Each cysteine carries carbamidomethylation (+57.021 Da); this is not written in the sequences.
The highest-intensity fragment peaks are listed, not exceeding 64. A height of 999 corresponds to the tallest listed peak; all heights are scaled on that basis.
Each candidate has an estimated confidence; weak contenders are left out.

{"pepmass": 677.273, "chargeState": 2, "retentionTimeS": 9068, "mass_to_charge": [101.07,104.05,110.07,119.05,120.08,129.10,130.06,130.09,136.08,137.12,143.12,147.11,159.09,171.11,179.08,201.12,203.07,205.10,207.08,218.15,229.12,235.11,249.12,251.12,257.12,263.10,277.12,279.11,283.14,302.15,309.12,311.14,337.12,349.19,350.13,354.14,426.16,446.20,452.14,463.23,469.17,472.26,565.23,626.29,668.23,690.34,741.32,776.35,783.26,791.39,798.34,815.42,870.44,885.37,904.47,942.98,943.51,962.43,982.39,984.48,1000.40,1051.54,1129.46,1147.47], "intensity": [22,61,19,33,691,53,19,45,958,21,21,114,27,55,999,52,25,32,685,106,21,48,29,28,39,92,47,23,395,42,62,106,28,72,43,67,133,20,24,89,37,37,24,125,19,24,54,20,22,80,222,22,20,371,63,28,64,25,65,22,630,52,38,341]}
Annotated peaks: a1 (179.08), Imm-Y (136.08), Imm-F (120.08), b1 (207.08), y9 (1000.40), y8 (885.37), y10 (1147.47), y7 (798.34), y5 (626.29), y1 (147.11), y2 (218.15), FD internal (263.10), y4 (463.23), y3 (349.19), b2 (354.14), y9-H2O (982.39), Imm-M (104.05), y6 (741.32), y1-H2O (129.10), y2-NH3 (201.12), FD-CO internal (235.11), y1-NH3 (130.09), FDS internal (350.13), y10-H2O (1129.46), b3 (469.17), DS internal (203.07), y10-H2O²⁺ (565.23), y4-NH3 (446.20)
Proposed sequence: [Carbamyl]-YFDSGDYNMAK, 99%
Mods: carbamylation on the N-terminus
Chemical formula: C59H80N14O21S
Theoretical neutral mass: 1352.5343 Da
Backbone bonds with an ion: 10 of 10
Order not fixed by the main ion series: none

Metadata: Sampled organism(s): Homo sapiens. The sample: material: cells; strain: 143B.TK- and its rho0 derivative (mixed); method: SILAC labelling, Q Exactive; silac mix: rho0 cells versus parental 143B.TK- cells; fraction: pH 6. The protein sample was treated with trypsin for digestion. Which fragmentation method? HCD.